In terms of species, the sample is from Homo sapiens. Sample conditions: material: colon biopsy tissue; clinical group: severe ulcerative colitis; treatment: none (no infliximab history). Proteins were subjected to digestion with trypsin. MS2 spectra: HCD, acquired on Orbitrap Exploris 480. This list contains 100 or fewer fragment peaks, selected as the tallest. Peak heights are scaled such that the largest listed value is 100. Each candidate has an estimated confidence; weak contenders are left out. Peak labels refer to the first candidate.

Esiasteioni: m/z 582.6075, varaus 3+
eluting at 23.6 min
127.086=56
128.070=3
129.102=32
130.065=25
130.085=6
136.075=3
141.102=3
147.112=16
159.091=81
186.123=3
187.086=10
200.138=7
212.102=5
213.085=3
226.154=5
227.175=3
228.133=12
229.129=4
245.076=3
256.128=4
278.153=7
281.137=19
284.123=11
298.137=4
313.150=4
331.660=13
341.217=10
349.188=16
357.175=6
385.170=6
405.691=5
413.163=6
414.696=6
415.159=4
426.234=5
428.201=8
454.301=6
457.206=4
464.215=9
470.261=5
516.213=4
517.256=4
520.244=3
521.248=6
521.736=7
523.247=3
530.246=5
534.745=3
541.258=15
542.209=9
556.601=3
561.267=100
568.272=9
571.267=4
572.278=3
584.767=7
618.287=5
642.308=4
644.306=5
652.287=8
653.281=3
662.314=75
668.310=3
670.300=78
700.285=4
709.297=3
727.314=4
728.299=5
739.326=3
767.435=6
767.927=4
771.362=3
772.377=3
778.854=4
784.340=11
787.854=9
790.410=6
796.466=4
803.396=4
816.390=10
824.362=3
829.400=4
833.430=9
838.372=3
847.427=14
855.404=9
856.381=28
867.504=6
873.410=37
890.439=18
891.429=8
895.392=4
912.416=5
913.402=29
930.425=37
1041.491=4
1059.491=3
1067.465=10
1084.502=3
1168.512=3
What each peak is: 147.112 y1; 278.153 y2; 349.188 y3; 464.215 y4; 561.267 y5; 281.137 y5^2; 662.314 y6; 331.660 y6^2; 890.439 y8; 226.154 b2; 426.234 b4; 541.258 b5; 670.300 b6; 856.381 b7; 913.402 b8; 457.206 b8^2; 1084.502 b9; 129.102 y1-H2O; 130.085 y1-NH3; 644.306 y6-H2O; 816.390 y7-NH3; 873.410 y8-NH3; 1059.491 y9-NH3; 530.246 y9-NH3^2; 523.247 b5-H2O; 652.287 b6-H2O; 653.281 b6-NH3; 838.372 b7-H2O; 895.392 b8-H2O; 1067.465 b9-NH3; 1168.512 b10-NH3; 584.767 b10-NH3^2; 642.308 a6; 213.085 int(PD); 229.129 int(GK(carb)); 245.076 int(ED); 284.123 int(PDA); 298.137 int(PAE); 385.170 int(TPDA); 413.163 int(PAED); 542.209 int(PAEDE); 159.091 imm(W)
Interpretation: KPAEDEWGK(carb)TPDAMK
Conf.: good
Modified residues: carbamylation on K9 | Theoretical neutral mass: 1744.8090 Da | Precursor mass error: -4.8 ppm | Matched intensity: 63% | Bonds covered: 12 of 14 | From protein: Ferritin light chain (FTL, P02792) | Position in protein: 84-98 | Protein's organism: Homo sapiens